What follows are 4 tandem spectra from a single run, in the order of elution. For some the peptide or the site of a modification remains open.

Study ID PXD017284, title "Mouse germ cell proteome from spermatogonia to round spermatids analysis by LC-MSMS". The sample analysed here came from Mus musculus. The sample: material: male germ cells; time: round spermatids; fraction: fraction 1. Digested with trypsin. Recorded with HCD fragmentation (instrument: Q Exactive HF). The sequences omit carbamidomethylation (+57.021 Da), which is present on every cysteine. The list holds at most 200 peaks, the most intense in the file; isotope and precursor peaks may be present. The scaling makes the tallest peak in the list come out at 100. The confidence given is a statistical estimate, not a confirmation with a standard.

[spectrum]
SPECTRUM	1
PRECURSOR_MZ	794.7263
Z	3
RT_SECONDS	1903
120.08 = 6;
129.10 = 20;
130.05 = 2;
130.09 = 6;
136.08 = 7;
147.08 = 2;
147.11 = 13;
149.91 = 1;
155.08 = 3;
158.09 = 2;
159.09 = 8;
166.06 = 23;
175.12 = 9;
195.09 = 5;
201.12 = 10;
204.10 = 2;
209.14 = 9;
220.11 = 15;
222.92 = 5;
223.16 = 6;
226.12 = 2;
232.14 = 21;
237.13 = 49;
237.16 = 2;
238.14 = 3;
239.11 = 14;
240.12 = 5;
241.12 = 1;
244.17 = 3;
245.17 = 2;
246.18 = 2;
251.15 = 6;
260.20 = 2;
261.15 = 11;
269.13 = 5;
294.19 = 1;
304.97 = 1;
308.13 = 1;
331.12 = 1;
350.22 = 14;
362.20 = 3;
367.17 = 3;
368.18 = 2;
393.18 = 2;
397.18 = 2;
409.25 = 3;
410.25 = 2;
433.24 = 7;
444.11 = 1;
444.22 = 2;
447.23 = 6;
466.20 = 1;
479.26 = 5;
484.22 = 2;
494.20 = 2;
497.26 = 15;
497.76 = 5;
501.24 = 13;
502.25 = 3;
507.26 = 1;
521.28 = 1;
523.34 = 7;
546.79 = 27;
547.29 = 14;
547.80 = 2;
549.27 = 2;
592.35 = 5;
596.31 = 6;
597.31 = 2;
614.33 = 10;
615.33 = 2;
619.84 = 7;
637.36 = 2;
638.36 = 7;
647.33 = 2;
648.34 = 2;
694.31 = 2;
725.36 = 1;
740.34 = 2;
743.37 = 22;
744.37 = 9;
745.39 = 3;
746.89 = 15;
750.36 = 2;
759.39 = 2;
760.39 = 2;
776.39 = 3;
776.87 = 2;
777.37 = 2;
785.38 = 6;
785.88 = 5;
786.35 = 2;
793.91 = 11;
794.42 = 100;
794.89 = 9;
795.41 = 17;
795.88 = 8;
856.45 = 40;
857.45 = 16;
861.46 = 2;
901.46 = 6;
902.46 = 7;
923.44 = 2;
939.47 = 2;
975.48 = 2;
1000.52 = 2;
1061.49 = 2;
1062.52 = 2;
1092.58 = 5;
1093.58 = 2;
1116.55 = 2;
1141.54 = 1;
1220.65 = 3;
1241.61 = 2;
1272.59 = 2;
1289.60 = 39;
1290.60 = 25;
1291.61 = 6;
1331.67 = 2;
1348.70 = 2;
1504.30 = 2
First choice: unassigned
Precursor neutral mass: 2381.157 Da

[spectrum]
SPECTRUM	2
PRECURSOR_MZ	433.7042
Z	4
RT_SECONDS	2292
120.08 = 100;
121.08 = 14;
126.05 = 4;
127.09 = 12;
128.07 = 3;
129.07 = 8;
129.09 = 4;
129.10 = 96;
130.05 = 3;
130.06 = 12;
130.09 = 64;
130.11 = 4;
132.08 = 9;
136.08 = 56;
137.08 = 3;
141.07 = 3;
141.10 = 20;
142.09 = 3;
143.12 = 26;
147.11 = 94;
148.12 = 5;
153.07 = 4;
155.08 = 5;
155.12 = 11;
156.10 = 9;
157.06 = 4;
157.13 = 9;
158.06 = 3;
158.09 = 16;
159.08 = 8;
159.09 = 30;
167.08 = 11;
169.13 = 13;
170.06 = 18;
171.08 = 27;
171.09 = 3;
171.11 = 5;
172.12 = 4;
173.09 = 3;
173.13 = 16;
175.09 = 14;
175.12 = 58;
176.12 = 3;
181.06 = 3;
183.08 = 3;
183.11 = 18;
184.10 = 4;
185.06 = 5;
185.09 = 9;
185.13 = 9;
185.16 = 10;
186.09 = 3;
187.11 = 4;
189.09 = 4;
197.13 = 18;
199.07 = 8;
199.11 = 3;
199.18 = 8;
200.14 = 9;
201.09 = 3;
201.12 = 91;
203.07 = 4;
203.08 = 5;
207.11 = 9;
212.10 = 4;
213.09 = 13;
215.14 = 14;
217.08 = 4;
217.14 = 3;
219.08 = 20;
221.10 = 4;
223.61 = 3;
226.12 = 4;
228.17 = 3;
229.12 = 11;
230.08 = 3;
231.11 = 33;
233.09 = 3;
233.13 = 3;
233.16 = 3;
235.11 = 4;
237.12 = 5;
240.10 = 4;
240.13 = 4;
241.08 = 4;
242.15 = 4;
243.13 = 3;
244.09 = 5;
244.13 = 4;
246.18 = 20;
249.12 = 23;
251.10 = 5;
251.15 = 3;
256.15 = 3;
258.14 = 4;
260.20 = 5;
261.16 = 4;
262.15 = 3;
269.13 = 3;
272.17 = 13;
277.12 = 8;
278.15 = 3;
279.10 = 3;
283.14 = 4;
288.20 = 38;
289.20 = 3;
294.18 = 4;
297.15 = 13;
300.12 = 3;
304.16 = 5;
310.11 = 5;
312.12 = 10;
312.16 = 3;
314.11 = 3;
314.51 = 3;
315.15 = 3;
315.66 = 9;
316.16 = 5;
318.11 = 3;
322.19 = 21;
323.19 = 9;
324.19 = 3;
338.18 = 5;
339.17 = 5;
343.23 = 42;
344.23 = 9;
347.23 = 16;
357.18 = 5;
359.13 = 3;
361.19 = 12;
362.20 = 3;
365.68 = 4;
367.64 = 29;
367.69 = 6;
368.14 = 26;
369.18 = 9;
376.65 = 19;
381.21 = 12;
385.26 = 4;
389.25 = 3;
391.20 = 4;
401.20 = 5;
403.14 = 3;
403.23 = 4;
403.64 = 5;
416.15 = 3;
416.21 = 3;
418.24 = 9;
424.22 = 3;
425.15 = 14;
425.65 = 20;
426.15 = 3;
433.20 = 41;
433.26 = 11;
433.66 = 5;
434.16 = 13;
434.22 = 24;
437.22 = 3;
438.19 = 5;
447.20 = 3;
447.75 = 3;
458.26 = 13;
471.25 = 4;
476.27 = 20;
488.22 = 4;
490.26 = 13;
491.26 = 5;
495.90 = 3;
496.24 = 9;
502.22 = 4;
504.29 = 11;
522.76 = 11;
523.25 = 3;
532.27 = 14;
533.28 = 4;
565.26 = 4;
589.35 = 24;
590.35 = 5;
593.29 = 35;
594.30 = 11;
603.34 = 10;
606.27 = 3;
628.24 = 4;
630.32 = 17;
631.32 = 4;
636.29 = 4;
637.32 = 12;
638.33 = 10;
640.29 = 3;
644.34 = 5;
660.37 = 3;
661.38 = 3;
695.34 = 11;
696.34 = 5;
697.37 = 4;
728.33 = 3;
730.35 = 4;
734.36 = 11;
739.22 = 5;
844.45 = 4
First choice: DLQEAMADKHPN(+0.98)SFK, 98%
Molecular formula: C74H114N20O26S | Source protein: Gametocyte specific factor 2 (Gtsf2, Q80Y74) | Protein's organism: Mus musculus | Precursor neutral mass: 1730.788 Da | Residues whose order the peaks leave open: D1-L2, E4-M6, A7-K9
Assignments:
- y1, 147.11
- y2, 294.18
- y3, 381.21
- y4, 496.24
- y5, 593.29
- y5^2, 297.15
- y6, 730.35
- y6^2, 365.68
- y9^2, 522.76
- b2, 229.12
- b3, 357.18
- y1-H2O, 129.10
- y1-NH3, 130.09
- b3-H2O, 339.17
- a2, 201.12
- internal PN(+0.98)S, 300.12
- internal MAD, 318.11
- F immonium, 120.08
- F immonium isotope, 121.08
- y1 isotope, 148.12

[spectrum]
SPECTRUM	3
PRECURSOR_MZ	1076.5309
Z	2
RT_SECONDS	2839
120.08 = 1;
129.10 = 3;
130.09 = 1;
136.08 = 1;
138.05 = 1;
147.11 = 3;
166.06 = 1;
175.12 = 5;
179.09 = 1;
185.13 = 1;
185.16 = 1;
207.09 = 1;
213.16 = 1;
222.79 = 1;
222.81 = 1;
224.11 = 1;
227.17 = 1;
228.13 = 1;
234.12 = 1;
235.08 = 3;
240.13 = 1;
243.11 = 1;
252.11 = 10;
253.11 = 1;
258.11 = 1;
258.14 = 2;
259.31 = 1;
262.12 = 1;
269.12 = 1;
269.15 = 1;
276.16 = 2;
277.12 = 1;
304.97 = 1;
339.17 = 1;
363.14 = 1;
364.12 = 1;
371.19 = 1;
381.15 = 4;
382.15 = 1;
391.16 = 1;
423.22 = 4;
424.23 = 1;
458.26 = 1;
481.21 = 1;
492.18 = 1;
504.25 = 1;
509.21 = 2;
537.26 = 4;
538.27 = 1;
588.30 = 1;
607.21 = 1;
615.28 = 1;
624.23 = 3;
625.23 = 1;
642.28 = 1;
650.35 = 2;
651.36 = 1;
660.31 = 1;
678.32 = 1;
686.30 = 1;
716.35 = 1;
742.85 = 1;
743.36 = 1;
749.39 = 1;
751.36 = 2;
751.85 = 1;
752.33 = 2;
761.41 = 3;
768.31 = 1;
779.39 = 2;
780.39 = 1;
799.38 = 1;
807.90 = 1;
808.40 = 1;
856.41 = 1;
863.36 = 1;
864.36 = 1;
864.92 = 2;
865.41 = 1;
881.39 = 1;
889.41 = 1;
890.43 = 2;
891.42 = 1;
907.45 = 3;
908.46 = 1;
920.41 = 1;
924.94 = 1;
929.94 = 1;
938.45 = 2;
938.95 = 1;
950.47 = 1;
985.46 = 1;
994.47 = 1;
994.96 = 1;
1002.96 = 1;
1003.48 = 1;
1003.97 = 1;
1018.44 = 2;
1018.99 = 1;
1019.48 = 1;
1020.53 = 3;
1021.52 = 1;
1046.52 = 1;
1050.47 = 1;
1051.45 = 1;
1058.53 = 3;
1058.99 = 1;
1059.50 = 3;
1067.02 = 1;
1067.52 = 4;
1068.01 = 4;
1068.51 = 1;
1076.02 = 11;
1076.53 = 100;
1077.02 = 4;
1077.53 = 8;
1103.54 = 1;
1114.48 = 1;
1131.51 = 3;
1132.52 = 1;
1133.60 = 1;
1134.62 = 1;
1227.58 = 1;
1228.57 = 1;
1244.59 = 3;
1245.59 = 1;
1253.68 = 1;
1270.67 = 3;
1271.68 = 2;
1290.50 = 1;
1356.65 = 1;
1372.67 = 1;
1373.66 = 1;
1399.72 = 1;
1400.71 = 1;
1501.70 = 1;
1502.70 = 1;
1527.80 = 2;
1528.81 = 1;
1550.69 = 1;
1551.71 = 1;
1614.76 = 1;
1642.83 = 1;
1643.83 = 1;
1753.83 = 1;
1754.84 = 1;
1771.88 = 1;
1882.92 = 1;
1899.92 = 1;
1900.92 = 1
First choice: NHEQDKEHLIQELNFEK selected as M+1, 90%
Molecular formula: C93H143N27O32 | Source protein: RB1-inducible coiled-coil protein 1 (Rb1cc1, Q9ESK9) | Protein's organism: Mus musculus | Precursor neutral mass: 2151.047 Da (M+1 peak) | Residues whose order the peaks leave open: none
Assignments:
- y1, 147.11
- y2, 276.16
- y3, 423.22
- y4, 537.26
- y5, 650.35
- y6, 779.39
- y7, 907.45
- y8, 1020.53
- y9, 1133.60
- y10, 1270.67
- y11, 1399.72
- y12, 1527.80
- y13, 1642.83
- y15, 1899.92
- y15^2, 950.47
- y16^2, 1018.99
- b2, 252.11
- b3, 381.15
- b4, 509.21
- b5, 624.23
- b6, 752.33
- b7, 881.39
- b8, 1018.44
- b9, 1131.51
- b10, 1244.59
- b11, 1372.67
- b12, 1501.70
- b12^2, 751.36
- b13, 1614.76
- b13^2, 807.90
- b14^2, 864.92
- b15^2, 938.45
- b16^2, 1002.96
- y1-H2O, 129.10
- y1-NH3, 130.09
- y2-H2O, 258.14
- y7-NH3, 890.43
- y15-NH3, 1882.92
- b2-NH3, 235.08
- b3-H2O, 363.14
- b3-NH3, 364.12
- b4-NH3, 492.18
- b5-NH3, 607.21
- b7-H2O, 863.36
- b9-NH3, 1114.48
- b10-NH3, 1227.58
- b11-NH3^2, 678.32
- b12-NH3^2, 742.85
- b13-NH3^2, 799.38
- b14-NH3^2, 856.41
- b15-NH3^2, 929.94
- b16-NH3^2, 994.47
- a2, 224.11
- a4, 481.21
- precursor-H2O^2, 1067.02
- precursor-NH3^2, 1067.52
- precursor^2, 1076.02
- internal LI, 227.17
- internal LN, 228.13
- internal NF-CO, 234.12
- internal EQ, 258.11
- internal NF, 262.12
- internal FE, 277.12
- internal IQE, 371.19
- internal NFE, 391.16
- F immonium, 120.08
- b2 isotope, 253.11
- b3 isotope, 382.15
- y3 isotope, 424.23
- y4 isotope, 538.27
- b5 isotope, 625.23
- y5 isotope, 651.36
- b12-NH3^2 isotope, 743.36
- y6 isotope, 780.39
- b13^2 isotope, 808.40
- b7-H2O isotope, 864.36
- b14^2 isotope, 865.41
- y7 isotope, 908.46
- b15^2 isotope, 938.95
- precursor-NH3^2 isotope, 1068.01
- precursor^2 isotope, 1076.53
- b9 isotope, 1132.52
- b10 isotope, 1245.59
- y10 isotope, 1271.68
- b11 isotope, 1373.66
- b12 isotope, 1502.70
- y12 isotope, 1528.81
- y13 isotope, 1643.83
- y15 isotope, 1900.92

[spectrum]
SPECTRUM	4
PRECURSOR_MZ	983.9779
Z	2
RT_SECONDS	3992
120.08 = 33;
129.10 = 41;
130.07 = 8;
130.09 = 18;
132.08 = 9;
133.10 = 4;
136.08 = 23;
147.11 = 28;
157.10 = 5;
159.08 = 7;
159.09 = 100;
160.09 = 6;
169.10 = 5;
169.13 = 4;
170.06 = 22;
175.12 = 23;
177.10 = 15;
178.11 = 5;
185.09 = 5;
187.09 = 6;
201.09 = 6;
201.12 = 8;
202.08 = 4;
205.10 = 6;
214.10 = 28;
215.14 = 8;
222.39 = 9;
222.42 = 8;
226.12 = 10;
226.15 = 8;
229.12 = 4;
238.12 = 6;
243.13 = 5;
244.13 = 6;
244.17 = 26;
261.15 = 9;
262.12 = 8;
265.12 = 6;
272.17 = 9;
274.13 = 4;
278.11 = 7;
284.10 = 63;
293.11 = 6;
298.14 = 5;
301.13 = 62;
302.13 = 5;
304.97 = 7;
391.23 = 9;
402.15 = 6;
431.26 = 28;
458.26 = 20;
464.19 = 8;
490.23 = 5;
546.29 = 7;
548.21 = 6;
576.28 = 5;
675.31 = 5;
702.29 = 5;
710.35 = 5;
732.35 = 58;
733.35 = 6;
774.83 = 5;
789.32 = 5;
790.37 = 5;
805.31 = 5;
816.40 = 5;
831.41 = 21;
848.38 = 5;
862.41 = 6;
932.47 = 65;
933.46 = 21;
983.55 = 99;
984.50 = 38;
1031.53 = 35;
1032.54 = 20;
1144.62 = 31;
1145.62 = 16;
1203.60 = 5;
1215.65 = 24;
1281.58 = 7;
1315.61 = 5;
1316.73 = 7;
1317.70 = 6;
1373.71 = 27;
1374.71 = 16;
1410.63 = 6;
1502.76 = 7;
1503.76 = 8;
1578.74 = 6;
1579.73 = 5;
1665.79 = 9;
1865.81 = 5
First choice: WNYEGTALVTVGEDGQVK selected as M+1, 99%
Molecular formula: C87H132N22O30 | Source protein: Intraflagellar transport protein 80 homolog (Ift80, Q8K057) | Protein's organism: Mus musculus | Precursor neutral mass: 1965.941 Da (M+1 peak) | Residues whose order the peaks leave open: W1-N2, G12-E13, G15-V17
Assignments:
- y1, 147.11
- y4, 431.26
- y5, 546.29
- y7, 732.35
- y8, 831.41
- y9, 932.47
- y10, 1031.53
- y11, 1144.62
- y12, 1215.65
- y13, 1316.73
- y14, 1373.71
- y15, 1502.76
- b2, 301.13
- b3, 464.19
- y1-H2O, 129.10
- y1-NH3, 130.09
- b2-NH3, 284.10
- b7-NH3, 805.31
- internal VG, 157.10
- internal GT, 159.08
- internal VT, 201.12
- internal YE-CO, 265.12
- internal NY, 278.11
- internal YE, 293.11
- Y immonium, 136.08
- W immonium, 159.09
- W immonium isotope, 160.09
- b2 isotope, 302.13
- y7 isotope, 733.35
- y10 isotope, 1032.54
- y11 isotope, 1145.62
- y14 isotope, 1374.71
- y15 isotope, 1503.76